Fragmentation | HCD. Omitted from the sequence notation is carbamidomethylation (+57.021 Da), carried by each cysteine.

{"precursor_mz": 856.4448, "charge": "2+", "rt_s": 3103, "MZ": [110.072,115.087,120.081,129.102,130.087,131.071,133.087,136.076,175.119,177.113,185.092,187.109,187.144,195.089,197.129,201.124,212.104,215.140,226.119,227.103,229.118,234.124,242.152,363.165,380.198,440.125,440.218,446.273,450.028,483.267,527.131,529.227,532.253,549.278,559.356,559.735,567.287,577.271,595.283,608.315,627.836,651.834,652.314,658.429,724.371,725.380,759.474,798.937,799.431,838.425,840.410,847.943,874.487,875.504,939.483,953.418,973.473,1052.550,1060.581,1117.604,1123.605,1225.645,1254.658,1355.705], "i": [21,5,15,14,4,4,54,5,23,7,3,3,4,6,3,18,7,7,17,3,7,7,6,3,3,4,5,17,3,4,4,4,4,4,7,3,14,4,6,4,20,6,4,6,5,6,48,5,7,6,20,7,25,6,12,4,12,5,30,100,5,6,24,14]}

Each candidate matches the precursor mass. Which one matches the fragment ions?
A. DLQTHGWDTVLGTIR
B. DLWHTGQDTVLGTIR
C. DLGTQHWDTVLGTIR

A

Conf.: 0.99
Explained peaks: 110.072 [H immonium] | 175.119 [y1] | 187.144 [int(TI-CO)] | 195.089 [int(HG)] | 197.129 [int(TI-H2O)] | 201.124 [a2] | 215.140 [int(TI)] | 229.118 [b2] | 242.152 [int(LQ)] | 440.218 [b4-H2O] | 446.273 [y4] | 559.356 [y5] | 567.287 [a5] | 577.271 [b10(2+)] | 595.283 [b5] | 627.836 [y11(2+)] | 652.314 [b6] | 658.429 [y6] | 759.474 [y7] | 798.937 [y14(2+)] | 847.943 [p-NH3(2+)] | 874.487 [y8] | 953.418 [b8] | 1060.581 [y9] | 1117.604 [y10] | 1254.658 [y11] | 1355.705 [y12]